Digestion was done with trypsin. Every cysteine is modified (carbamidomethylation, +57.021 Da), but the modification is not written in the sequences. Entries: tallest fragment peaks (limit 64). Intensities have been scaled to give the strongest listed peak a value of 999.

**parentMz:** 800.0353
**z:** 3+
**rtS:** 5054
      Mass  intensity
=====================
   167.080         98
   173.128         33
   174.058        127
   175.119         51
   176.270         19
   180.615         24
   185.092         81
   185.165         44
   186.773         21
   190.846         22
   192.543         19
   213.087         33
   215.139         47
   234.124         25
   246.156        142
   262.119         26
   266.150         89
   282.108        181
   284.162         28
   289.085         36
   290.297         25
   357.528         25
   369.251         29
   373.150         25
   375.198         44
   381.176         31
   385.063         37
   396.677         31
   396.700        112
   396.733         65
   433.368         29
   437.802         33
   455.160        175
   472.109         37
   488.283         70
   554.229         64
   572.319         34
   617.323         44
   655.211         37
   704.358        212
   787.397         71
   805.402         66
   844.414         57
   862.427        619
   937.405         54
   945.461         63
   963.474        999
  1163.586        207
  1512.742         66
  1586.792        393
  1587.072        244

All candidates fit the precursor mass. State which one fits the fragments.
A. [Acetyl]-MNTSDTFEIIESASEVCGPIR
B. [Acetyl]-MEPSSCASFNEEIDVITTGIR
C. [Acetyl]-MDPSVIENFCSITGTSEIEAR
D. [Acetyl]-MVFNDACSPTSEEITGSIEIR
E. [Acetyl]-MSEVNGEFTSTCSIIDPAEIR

C
Matched b and y ion counts: 2 for A, 2 for B, 12 for C, 3 for D and 4 for E.

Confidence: 99%
Peak labels: 963.474: y_9, 862.427: y_8, 704.358: y_6, 1163.586: y_11, 455.160: b_4-H2O, 246.156: y_2, 174.058: b_1, 167.080: internal PS-H2O, 266.150: internal PSV-H2O, 185.092: internal PS, 787.397: y_7-H2O, 488.283: y_4, 805.402: y_7, 554.229: b_5-H2O, 945.461: y_9-H2O, 844.414: y_8-H2O, 175.119: y_1, 215.139: internal IT, 375.198: y_3, 617.323: y_5, 289.085: b_2, 213.087: internal DP, 284.162: internal PSV, 262.119: internal NF, 234.124: internal NF-CO